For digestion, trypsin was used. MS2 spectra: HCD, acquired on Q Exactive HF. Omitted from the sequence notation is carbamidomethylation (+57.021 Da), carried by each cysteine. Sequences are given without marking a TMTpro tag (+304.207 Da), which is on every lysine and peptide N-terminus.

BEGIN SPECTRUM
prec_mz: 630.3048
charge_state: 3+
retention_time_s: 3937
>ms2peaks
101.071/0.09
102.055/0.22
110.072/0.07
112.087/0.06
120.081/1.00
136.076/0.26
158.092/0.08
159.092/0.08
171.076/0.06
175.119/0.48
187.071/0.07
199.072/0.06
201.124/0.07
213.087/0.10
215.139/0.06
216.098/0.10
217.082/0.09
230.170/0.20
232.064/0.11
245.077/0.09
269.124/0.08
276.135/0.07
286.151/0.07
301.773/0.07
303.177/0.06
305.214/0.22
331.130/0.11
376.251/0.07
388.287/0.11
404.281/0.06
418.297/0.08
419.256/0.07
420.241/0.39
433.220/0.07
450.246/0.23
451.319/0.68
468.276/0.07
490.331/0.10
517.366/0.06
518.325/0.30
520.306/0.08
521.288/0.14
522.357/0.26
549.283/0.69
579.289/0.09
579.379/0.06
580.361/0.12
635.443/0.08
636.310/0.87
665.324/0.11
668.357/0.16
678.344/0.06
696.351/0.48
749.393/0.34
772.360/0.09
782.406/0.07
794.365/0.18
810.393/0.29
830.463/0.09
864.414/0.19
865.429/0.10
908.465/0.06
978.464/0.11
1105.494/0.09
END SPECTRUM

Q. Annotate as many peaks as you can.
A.
Q immonium 101.071
E immonium 102.055
R-NH3 immonium 112.087
F immonium 120.081
y1-NH3 158.092
y1 175.119
int(GE) 187.071
int(NT) 216.098
int(FQ) 276.135
y2-NH3 286.151
y2 303.177
intact tag 305.214
b1 420.241
y3-NH3 433.220
y3 450.246
a2 521.288
b2 549.283
y4 579.289
y5 636.310
a3 668.357
b3-H2O 678.344
b3 696.351
y6 749.393
b4 810.393
y7 864.414
y8 978.464

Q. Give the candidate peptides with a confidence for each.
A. DEFNTNDLGEFQR
Confidence in the match: confident

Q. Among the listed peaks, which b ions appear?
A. b1, b2, b3 and b4.

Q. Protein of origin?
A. Uncharacterized protein F14F8_60 (F14F8_60, Q9LFV8), residues 1827 to 1839 (not unique: other genes encoding it, 2).

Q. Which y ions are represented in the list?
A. y1, y2, y3, y4, y5, y6, y7 and y8.

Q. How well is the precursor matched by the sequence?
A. We calculate m/z 630.3047, so the error is +0.1 ppm.